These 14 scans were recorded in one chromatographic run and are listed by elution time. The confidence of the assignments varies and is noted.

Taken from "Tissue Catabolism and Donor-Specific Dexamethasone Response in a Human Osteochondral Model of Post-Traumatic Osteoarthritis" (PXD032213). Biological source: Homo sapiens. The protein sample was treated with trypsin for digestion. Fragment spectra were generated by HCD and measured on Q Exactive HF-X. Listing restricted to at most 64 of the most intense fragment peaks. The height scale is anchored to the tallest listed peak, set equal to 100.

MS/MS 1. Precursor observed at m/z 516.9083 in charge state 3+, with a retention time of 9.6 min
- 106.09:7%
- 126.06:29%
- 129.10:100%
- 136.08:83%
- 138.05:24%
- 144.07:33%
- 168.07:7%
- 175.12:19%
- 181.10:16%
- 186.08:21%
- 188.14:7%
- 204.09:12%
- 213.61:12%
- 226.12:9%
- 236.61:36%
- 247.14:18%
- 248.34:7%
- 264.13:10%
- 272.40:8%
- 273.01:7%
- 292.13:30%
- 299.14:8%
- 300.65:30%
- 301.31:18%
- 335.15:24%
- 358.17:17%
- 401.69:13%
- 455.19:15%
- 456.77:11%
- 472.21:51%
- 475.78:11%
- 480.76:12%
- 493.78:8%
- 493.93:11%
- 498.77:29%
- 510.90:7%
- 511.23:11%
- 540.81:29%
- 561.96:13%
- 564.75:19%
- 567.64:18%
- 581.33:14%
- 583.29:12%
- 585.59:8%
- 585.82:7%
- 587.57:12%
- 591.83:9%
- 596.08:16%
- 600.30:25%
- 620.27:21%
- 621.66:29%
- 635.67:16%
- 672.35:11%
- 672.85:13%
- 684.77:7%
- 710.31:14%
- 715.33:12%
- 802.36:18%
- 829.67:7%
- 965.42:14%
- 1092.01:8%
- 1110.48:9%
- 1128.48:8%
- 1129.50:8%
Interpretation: KYQYYSN[+0.9840]KHC[+57.0215]R via the M+1 peak - 90%
Mods: deamidation on N7 and carbamidomethylation on C10
Theoretical neutral mass: 1546.6987 Da
Bonds covered: 9 of 10
Protein's organism: Homo sapiens
Assignments: 136.08 Imm-Y, 175.12 y(1), 236.61 y(3)(2+), 300.65 y(4)(2+), 335.15 y(2), 358.17 y(5)(2+), 401.69 y(6)(2+), 455.19 int(YQY), 472.21 y(3), 510.90 p-NH3(3+), 511.23 p-NH3(3+) 13C, 564.75 y(8)(2+), 583.29 b(4), 600.30 y(4), 620.27 y(9)-NH3(2+), 710.31 y(10)(2+), 715.33 y(5), 802.36 y(6), 965.42 y(7), 1110.48 y(8)-H2O, 1128.48 y(8)

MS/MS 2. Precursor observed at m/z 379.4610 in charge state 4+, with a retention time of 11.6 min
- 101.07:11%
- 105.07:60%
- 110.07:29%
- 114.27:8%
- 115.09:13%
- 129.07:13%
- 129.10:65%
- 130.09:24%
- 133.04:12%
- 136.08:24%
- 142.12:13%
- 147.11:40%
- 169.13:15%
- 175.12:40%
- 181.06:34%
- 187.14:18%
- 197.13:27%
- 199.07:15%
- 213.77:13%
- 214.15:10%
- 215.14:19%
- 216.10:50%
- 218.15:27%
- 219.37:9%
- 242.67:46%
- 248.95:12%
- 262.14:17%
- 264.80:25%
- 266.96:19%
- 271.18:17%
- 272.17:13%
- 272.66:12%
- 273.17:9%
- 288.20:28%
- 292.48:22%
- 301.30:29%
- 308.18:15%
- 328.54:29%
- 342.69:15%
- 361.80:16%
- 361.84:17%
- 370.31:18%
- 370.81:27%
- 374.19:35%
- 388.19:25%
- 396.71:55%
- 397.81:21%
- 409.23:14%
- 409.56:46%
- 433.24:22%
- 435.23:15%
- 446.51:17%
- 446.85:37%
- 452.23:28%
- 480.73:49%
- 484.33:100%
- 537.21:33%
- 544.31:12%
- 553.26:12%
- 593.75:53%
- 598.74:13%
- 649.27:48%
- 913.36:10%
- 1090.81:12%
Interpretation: RLHHAC[+57.0215]QGAPVLR - 99%
Mods: carbamidomethylation on C6
Theoretical neutral mass: 1513.8048 Da
Bonds covered: 8 of 12
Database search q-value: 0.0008
Protein's organism: Homo sapiens
Assignments: 101.07 Imm-Q, 110.07 Imm-H, 133.04 Imm-C(cam), 175.12 y(1), 242.67 y(4)(2+), 271.18 y(2)-NH3, 272.66 b(4)(2+), 288.20 y(2), 308.18 b(5)(2+), 388.19 b(6)(2+), 452.23 b(7)(2+), 480.73 b(8)(2+), 484.33 y(4), 544.31 b(4)

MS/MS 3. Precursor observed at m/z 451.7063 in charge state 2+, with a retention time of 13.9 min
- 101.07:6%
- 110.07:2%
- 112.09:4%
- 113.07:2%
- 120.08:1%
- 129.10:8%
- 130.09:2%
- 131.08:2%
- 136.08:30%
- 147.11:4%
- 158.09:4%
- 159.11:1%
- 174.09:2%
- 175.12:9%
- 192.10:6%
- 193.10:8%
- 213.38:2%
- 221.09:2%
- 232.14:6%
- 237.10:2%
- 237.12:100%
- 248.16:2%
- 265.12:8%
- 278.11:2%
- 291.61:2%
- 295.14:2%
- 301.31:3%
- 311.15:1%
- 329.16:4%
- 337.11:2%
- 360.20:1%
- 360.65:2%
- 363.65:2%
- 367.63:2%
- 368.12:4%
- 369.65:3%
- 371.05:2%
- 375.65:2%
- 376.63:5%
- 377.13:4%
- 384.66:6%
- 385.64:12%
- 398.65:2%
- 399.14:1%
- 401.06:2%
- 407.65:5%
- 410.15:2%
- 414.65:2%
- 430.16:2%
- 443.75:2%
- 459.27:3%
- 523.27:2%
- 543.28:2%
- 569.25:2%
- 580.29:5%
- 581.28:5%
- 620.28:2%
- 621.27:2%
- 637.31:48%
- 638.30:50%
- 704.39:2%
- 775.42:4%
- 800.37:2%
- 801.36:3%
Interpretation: no peptide assigned

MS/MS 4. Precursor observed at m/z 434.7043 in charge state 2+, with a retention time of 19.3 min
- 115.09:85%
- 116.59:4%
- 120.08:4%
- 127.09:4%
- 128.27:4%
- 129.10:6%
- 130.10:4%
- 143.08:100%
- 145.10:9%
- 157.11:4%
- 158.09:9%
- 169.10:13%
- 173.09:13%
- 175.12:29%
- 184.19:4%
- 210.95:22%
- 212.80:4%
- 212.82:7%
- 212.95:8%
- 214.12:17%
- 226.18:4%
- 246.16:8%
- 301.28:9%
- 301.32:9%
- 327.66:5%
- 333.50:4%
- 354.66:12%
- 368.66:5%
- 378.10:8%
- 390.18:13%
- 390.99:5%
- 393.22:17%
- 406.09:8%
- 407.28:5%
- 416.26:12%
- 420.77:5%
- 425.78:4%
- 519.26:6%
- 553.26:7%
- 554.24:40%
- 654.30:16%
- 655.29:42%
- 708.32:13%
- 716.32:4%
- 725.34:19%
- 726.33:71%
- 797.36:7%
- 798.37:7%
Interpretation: unassigned

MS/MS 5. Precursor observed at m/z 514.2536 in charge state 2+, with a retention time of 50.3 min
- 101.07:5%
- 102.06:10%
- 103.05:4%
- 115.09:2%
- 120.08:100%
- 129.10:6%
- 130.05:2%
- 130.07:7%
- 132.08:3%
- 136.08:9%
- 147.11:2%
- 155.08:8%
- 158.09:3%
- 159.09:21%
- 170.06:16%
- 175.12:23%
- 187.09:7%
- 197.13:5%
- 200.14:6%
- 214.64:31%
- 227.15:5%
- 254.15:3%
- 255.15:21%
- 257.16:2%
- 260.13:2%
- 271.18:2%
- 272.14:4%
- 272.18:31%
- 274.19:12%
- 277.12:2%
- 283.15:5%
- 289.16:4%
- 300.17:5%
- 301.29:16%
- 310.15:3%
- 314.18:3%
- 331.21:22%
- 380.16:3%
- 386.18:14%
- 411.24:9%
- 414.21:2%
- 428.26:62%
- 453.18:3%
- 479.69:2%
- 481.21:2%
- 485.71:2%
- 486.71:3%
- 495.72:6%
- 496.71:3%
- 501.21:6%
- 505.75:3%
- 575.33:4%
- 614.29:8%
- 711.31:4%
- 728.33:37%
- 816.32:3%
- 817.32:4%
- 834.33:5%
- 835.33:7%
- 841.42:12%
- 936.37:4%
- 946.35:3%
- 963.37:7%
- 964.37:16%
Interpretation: WINLDN[-17.0265]NR - 65%; alternatively WINLDNN[-17.0265]R - 10%
Assignments (first sequence): 158.09 y(1)-NH3, 159.09 Imm-W, 175.12 y(1), 272.14 y(2)-NH3, 272.18 a(2), 289.16 y(2), 300.17 b(2), 386.18 y(3), 414.21 b(3), 501.21 y(4), 505.75 p-NH3(2+), 614.29 y(5), 711.31 y(6)-NH3, 728.33 y(6), 841.42 y(7)

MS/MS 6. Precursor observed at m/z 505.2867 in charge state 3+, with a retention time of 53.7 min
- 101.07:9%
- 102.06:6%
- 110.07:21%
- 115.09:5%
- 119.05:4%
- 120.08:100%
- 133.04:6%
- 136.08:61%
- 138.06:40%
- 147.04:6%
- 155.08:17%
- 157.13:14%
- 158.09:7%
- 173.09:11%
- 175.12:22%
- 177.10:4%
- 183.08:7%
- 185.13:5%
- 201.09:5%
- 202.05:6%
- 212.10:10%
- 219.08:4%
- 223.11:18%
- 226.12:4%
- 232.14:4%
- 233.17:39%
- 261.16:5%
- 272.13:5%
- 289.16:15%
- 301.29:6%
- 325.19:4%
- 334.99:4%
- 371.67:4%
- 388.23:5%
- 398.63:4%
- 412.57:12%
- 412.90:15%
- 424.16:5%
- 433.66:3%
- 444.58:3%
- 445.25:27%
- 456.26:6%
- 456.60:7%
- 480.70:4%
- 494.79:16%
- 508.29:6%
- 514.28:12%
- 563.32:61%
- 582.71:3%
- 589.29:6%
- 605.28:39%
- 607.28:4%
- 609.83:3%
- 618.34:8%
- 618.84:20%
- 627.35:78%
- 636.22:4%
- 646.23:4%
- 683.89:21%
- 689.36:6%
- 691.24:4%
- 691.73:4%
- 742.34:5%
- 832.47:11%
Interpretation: FLQHRPQVGYIR - 99%
Mods: none
Theoretical neutral mass: 1512.8314 Da
Bonds covered: 7 of 11
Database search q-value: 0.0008
Assignments: 101.07 Imm-Q, 110.07 Imm-H, 120.08 Imm-F, 136.08 Imm-Y, 158.09 y(1)-NH3, 175.12 y(1), 226.12 int(PQ), 233.17 a(2), 261.16 b(2), 325.19 int(PQV), 456.26 y(11)(3+), 456.60 y(11)(3+) 13C, 494.79 y(8)(2+), 508.29 y(4), 563.32 y(9)(2+), 618.84 y(10)-NH3(2+), 627.35 y(10)(2+), 683.89 y(11)(2+), 832.47 y(7)

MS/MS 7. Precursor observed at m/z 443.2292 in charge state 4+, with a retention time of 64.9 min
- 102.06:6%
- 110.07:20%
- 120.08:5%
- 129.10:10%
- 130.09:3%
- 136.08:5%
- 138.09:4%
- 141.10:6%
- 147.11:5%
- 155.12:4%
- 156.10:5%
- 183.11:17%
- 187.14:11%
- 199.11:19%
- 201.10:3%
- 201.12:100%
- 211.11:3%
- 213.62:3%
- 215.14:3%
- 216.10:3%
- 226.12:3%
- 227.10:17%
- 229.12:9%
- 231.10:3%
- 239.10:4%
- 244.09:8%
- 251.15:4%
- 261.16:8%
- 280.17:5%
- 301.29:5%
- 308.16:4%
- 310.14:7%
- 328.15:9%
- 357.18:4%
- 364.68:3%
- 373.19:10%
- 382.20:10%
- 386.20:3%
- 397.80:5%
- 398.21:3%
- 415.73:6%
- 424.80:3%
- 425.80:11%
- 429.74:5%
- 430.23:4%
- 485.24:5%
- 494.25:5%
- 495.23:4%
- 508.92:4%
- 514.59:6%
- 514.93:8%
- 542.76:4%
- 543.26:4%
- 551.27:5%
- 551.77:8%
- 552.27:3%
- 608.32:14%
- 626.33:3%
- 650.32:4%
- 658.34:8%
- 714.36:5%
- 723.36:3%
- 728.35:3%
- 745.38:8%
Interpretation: none found

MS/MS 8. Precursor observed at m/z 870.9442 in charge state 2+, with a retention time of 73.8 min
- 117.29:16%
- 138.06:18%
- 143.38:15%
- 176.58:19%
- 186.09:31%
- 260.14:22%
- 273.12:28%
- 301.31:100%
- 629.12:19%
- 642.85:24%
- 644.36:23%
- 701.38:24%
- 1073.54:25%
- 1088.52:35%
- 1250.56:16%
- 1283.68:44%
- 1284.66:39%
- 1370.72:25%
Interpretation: GQGQSPLGSDLGPQMLR - 90%
Mods: none
Theoretical neutral mass: 1739.8625 Da
Bonds covered: 6 of 16
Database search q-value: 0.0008
Protein's organism: Homo sapiens
Assignments: 186.09 b(2), 273.12 int(GQS), 644.36 y(5), 701.38 y(6), 1073.54 y(10), 1283.68 y(12), 1370.72 y(13)

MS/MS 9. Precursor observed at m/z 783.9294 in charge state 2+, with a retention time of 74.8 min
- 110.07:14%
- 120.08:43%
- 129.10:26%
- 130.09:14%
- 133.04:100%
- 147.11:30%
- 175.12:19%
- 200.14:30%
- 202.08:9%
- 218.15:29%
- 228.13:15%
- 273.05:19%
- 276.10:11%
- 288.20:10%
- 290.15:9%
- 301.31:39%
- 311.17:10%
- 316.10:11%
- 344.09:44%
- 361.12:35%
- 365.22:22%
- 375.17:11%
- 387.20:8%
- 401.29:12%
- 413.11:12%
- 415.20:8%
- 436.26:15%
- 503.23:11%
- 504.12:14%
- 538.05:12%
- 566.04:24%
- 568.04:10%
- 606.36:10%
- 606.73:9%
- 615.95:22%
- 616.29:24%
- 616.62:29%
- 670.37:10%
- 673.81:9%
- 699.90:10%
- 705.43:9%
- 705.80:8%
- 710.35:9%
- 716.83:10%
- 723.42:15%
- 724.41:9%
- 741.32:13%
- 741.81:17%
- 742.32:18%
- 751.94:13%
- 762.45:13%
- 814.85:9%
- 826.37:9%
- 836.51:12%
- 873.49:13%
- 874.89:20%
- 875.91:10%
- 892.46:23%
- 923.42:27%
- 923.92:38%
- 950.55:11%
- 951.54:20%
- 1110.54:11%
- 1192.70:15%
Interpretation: NLM[+15.9949]QLN[+0.9840]LAHNILR - 90%
Mods: oxidation on M3 and deamidation on N6
Theoretical neutral mass: 1565.8348 Da
Bonds covered: 9 of 12
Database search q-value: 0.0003
Protein's organism: Homo sapiens
Assignments: 110.07 Imm-H, 175.12 y(1), 200.14 a(2), 228.13 b(2), 288.20 y(2), 311.17 b(3)-CH4SO, 375.17 b(3), 401.29 y(3), 503.23 b(4), 670.37 y(11)(2+), 723.42 y(6), 836.51 y(7), 951.54 y(8)

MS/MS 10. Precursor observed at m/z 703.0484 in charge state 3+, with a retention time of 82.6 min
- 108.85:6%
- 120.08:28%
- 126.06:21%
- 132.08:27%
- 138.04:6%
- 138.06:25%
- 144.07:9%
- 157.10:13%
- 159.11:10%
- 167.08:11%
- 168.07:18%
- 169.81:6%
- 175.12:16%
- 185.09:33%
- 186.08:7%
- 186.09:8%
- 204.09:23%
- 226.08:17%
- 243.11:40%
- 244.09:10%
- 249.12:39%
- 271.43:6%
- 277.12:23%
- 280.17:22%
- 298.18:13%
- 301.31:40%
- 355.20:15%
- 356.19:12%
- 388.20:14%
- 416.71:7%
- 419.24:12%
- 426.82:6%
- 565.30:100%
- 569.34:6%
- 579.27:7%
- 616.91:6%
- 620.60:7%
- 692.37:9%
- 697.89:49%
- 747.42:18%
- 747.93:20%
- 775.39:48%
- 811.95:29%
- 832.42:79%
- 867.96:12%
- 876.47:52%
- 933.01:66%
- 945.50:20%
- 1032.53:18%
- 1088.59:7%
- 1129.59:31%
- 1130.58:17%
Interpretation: NQLEEVPSALPRN[+0.9840]LEQLR - 65%; alternatively NQLEEVPSALPRNLEQ[+0.9840]LR - 15%
Assignments (first sequence): 175.12 y(1), 226.08 b(2)-NH3, 243.11 b(2), 355.20 int(VPSA), 356.19 b(3), 697.89 y(12)(2+), 747.42 y(13)(2+), 747.93 y(13)(2+) 13C, 811.95 y(14)(2+), 867.96 y(15)-NH3(2+), 876.47 y(15)(2+), 933.01 y(16)(2+)

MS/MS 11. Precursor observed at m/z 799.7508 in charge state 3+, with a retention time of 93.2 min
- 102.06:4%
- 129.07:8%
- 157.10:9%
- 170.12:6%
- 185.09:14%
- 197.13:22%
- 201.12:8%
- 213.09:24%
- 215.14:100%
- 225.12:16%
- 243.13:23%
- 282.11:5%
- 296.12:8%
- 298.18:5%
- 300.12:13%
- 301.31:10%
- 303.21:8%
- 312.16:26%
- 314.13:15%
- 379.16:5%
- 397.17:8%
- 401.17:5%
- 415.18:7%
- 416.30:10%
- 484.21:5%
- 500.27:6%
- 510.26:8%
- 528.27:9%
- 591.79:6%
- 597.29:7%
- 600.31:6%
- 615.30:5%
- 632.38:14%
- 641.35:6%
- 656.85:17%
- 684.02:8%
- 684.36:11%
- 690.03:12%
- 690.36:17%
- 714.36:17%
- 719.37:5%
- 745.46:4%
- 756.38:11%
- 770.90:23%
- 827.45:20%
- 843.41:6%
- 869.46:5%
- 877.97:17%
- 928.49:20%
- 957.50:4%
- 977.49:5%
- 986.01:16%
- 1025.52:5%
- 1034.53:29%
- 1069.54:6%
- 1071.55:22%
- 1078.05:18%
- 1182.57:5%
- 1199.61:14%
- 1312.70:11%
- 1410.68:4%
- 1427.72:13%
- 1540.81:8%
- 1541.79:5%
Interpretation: EISPDTTLLDLQNN[-17.0265]DISELRK - 55%; alternatively EISPDTTLLDLQN[-17.0265]NDISELRK - 15%
Assignments (first sequence): 102.06 a(1), 157.10 int(SP-CO), 185.09 int(SP), 201.12 int(IS), 213.09 int(PD), 215.14 a(2), 225.12 b(2)-H2O, 243.13 b(2), 282.11 int(SPD-H2O), 296.12 int(PDT-H2O), 298.18 int(ISP), 300.12 int(SPD), 303.21 y(2), 312.16 b(3)-H2O, 314.13 int(PDT), 401.17 int(SPDT), 415.18 int(PDTT), 416.30 y(3), 528.27 int(PDTTL), 591.79 y(10)-NH3(2+), 600.31 y(10)(2+), 632.38 y(5), 656.85 y(11)(2+), 690.03 y(18)(3+), 690.36 y(18)(3+) 13C, 714.36 y(12)(2+), 745.46 y(6), 770.90 y(13)(2+), 827.45 y(14)(2+), 869.46 y(15)-NH3(2+), 877.97 y(15)(2+), 928.49 y(16)(2+), 957.50 y(8), 977.49 y(17)-NH3(2+), 986.01 y(17)(2+), 1025.52 y(18)-H2O(2+), 1034.53 y(18)(2+), 1069.54 y(19)-NH3(2+), 1071.55 y(9), 1078.05 y(19)(2+), 1182.57 y(10)-NH3, 1199.61 y(10), 1312.70 y(11), 1410.68 y(12)-NH3, 1427.72 y(12), 1540.81 y(13)

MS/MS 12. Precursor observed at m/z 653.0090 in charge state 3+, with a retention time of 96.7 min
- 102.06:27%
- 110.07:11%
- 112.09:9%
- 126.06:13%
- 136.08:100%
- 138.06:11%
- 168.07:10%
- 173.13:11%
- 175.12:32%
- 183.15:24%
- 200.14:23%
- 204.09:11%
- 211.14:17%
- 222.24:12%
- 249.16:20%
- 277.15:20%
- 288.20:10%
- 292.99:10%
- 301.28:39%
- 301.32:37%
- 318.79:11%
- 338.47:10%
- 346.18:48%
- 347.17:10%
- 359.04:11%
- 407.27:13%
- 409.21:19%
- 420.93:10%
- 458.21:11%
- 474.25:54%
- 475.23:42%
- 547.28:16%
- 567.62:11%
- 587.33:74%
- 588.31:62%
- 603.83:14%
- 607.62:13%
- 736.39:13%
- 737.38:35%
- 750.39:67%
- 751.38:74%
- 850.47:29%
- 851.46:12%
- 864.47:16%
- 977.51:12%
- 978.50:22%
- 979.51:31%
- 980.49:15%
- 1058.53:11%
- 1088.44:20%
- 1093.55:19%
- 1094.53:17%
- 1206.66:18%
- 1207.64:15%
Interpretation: IPPVNTN[+0.9840]LENLYLQ[+0.9840]GNR - 45%; alternatively IPPVNTN[+0.9840]LENLYLQGN[+0.9840]R - 30%; alternatively IPPVN[+0.9840]TNLENLYLQ[+0.9840]GNR - 15%; alternatively IPPVN[+0.9840]TNLENLYLQGN[+0.9840]R - 10%
Protein's organism: Homo sapiens
Assignments (first sequence): 102.06 Imm-E, 112.09 Imm-R-NH3, 136.08 Imm-Y, 175.12 y(1), 183.15 a(2), 211.14 b(2), 249.16 int(LY-CO), 277.15 int(LY), 346.18 y(3), 407.27 b(4), 458.21 y(4)-NH3, 475.23 y(4), 588.31 y(5), 737.38 b(7), 751.38 y(6), 850.47 b(8), 864.47 y(7), 978.50 y(8), 979.51 b(9), 1093.55 b(10)

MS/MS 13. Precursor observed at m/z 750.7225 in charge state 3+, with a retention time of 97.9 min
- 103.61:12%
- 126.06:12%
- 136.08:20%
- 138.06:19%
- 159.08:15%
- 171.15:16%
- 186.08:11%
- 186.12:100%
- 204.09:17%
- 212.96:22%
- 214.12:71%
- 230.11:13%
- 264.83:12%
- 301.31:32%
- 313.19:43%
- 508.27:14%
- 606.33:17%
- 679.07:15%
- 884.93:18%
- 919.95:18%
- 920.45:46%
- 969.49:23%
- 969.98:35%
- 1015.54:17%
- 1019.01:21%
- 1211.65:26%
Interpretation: NVVVAC[+57.0215]EN[-17.0265]GLPVHLDQSIFR - 35%
Assignments: 186.12 a(2), 214.12 b(2), 313.19 b(3), 508.27 y(8)(2+), 606.33 y(10)(2+), 919.95 y(16)(2+), 969.49 y(17)(2+), 1015.54 y(8), 1019.01 y(18)(2+), 1211.65 y(10)

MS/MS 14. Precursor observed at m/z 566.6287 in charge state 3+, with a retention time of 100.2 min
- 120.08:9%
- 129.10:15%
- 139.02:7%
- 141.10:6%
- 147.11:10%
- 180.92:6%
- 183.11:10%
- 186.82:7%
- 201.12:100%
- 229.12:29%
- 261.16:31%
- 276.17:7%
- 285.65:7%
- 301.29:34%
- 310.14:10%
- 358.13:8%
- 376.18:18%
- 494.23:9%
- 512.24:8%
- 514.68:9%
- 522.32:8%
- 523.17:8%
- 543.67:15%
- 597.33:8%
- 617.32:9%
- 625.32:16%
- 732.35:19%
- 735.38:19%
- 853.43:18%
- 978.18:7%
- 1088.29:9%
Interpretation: DLPPDTTLLDLQN[+0.9840]NK - 90%; alternatively DLPPDTTLLDLQNN[+0.9840]K - 5%
Mods: deamidation on N13
Theoretical neutral mass: 1696.8519 Da
Bonds covered: 7 of 14
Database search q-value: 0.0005
Protein's organism: Homo sapiens
Assignments (first sequence): 129.10 y(1)-H2O, 147.11 y(1), 201.12 a(2), 229.12 b(2), 261.16 y(2), 310.14 int(PPD), 376.18 y(3), 617.32 y(5), 625.32 int(PPDTTL), 732.35 y(6), 735.38 y(13)(2+), 853.43 b(8)